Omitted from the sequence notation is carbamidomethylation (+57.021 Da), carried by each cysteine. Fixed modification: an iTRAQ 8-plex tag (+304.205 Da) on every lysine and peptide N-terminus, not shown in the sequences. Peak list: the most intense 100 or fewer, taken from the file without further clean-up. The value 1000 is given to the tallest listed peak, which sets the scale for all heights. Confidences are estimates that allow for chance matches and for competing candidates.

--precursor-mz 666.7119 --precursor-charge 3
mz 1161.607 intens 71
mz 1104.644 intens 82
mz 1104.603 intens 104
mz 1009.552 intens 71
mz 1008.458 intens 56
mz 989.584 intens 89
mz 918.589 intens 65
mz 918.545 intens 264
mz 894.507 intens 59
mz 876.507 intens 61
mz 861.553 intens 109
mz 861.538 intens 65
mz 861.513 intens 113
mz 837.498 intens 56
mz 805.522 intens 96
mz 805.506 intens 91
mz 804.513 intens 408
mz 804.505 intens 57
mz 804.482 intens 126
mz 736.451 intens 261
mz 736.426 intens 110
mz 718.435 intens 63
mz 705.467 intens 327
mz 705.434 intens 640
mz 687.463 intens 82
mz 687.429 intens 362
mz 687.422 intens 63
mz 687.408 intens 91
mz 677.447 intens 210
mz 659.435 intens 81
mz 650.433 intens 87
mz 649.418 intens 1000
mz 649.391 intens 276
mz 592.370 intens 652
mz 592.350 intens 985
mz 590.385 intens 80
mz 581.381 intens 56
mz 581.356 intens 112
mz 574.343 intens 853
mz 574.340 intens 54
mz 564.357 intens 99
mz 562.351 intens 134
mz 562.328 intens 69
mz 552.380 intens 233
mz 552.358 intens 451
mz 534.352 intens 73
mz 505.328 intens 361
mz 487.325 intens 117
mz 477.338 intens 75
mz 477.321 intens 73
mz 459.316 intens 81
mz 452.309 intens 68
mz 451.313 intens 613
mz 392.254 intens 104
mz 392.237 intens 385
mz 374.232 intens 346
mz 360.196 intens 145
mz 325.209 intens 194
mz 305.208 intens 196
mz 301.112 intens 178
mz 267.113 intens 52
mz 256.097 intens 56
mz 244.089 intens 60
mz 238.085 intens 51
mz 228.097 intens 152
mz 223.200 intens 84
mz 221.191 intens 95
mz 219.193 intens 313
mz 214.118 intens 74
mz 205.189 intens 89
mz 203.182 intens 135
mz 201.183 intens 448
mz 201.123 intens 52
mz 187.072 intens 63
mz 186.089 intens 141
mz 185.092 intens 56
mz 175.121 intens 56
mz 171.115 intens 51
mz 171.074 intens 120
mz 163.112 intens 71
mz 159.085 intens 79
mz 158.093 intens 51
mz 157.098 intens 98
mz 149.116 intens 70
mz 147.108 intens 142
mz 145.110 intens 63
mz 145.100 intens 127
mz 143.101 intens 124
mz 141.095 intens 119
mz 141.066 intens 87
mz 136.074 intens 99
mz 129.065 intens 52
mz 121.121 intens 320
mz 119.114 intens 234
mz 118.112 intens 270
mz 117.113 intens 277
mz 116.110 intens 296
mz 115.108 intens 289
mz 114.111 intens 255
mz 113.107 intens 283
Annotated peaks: 649.418 is y3; 574.343 is b3-H2O; 592.370 is b3; 705.434 is b4; 451.313 is y1; 552.358 is y2; 804.513 is b5; 392.237 is b1; 687.429 is b4-H2O; 505.328 is b2; 121.121 is tag reporter; 116.110 is tag reporter; 115.108 is tag reporter; 113.107 is tag reporter; 117.113 is tag reporter; 118.112 is tag reporter; 918.545 is b7; 736.451 is y4; 114.111 is tag reporter; 119.114 is tag reporter; 677.447 is a4; 325.209 is y3++; 301.112 is int(GGAD); 487.325 is b2-H2O; 1104.603 is b9; 564.357 is a3; 157.098 is int(VG); 805.522 is b5 iso1; 989.584 is b8; 477.338 is a2; 214.118 is int(VGG); 534.352 is y2-H2O; 1009.552 is y7; 861.538 is b6; 187.072 is int(AD); 718.435 is y4-H2O; 876.507 is y6-H2O; 894.507 is y6; 185.092 is int(SP); 837.498 is y5; 129.065 is int(GA); 201.123 is int(IS)
Leading candidate: SISIVGGADGTSPTK (confidence 99%)
Mods: only the fixed ones; Elemental formula: C72[13C]14H148N22[15N]2O29; Theoretical neutral mass: 1997.1254 Da; Precursor error: -5.8 ppm; Bond coverage: 14 of 14; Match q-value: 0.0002; Protein: PITH domain-containing protein (Ahy_B10g100503, A0A444WX18); Taxon: Arachis hypogaea; Order taken from the database: none

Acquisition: The sample analysed here came from Arachis hypogaea. Sample details: run type: fraction series; material: shell; extract: high-pH reversed-phase peptide fraction; itraq channels: mixed treatment conditions. Proteins were digested with trypsin. MS instrument: TripleTOF 5600.